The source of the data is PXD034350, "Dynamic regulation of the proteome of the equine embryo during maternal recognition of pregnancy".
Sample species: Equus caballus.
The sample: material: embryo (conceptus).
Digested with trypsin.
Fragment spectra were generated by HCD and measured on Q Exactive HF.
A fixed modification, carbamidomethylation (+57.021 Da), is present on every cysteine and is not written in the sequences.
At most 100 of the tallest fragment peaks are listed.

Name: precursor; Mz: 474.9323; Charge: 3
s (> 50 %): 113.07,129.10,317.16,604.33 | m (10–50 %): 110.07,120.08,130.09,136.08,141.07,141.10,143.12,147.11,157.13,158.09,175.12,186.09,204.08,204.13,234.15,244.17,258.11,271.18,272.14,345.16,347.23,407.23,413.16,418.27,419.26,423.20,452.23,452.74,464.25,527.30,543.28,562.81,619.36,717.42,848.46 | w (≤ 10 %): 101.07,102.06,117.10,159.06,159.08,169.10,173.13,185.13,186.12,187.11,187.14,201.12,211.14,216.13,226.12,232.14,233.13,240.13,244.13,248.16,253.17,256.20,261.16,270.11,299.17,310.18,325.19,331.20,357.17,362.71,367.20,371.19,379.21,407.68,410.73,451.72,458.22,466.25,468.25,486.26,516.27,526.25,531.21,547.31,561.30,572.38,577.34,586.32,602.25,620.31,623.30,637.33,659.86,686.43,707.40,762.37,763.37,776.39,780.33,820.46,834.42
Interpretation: NALASELGPAPARR
Est. probability: 0.90
Elemental formula: C60H103N21O19 | Theoretical neutral mass: 1421.7739 Da | Intensity explained: 15% | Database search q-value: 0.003 | Protein: Sphingosine-1-phosphate phosphatase 1 (SGPP1, F7AFM7) | Neutral mass: 1421.775 Da
What each peak is:
175.12  y1
562.81  y11²⁺
619.36  y12²⁺
158.09  a2
527.30  y10²⁺
419.26  y8²⁺
186.09  b2
271.18  a3
362.71  y7²⁺
102.06  Imm-E
299.17  b3
707.40  y7-NH3